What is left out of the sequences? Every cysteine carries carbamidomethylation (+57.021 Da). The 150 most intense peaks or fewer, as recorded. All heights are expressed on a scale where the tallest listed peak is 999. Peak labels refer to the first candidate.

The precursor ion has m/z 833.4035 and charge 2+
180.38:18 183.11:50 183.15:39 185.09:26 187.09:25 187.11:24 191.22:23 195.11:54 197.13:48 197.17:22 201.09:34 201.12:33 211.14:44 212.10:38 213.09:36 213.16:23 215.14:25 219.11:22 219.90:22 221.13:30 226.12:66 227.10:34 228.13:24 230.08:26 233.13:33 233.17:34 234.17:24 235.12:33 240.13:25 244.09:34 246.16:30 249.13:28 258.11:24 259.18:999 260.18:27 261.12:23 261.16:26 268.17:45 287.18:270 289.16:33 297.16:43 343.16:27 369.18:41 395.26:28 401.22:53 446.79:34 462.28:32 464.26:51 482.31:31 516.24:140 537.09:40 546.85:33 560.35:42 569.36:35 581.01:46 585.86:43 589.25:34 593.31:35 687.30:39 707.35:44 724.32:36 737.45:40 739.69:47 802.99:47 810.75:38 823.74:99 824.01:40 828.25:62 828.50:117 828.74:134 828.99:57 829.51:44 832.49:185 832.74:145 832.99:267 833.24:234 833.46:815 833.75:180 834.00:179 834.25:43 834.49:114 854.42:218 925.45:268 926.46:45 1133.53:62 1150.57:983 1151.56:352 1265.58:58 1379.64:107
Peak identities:
| m/z | ion |
|---|---|
| 246.16 | y2 +AR |
| 464.26 | y4 +AF |
| 593.31 | y5 +E |
| 707.35 | y6 +N |
| 854.42 | y7 +F |
| 925.45 | y8 +A |
| 1150.57 | y10 +PQ |
| 1265.58 | y11 +D |
| 1379.64 | y12 +N |
| 287.18 | b2 +[+26.0157]-FL |
| 401.22 | b3 +N |
| 516.24 | b4 +D |
| 1133.53 | y10-NH3 |
| 724.32 | b6-NH3 |
| 259.18 | a2 |
| 185.09 | int DP-CO |
| 201.09 | int EA |
| 213.09 | int DP |
| 219.11 | int AF |
| 226.12 | int PQ |
| 228.13 | int LN |
| 230.08 | int ND |
| 244.09 | int NE |
| 297.16 | int PQA |
| 260.18 | a2 isotope |
| 926.46 | y8 isotope |
| 1151.56 | y10 isotope |
Likeliest peptide: [+26.0157]-FLNDPQAFNEAFAR (fairly high, 85%) / another sequence or form (very low, 15%)
Mods: an acetaldehyde adduct on the N-terminus
Monoisotopic mass: 1664.7947 Da
Precursor mass error: -1.4 ppm
Explained intensity: 49%
Bonds covered: 9 of 13
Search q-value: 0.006
Measured neutral mass: 1664.792 Da

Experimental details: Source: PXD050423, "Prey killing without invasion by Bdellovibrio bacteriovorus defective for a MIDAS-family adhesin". Proteolytic enzyme: trypsin. MS instrument: Q Exactive | fragmentation: HCD.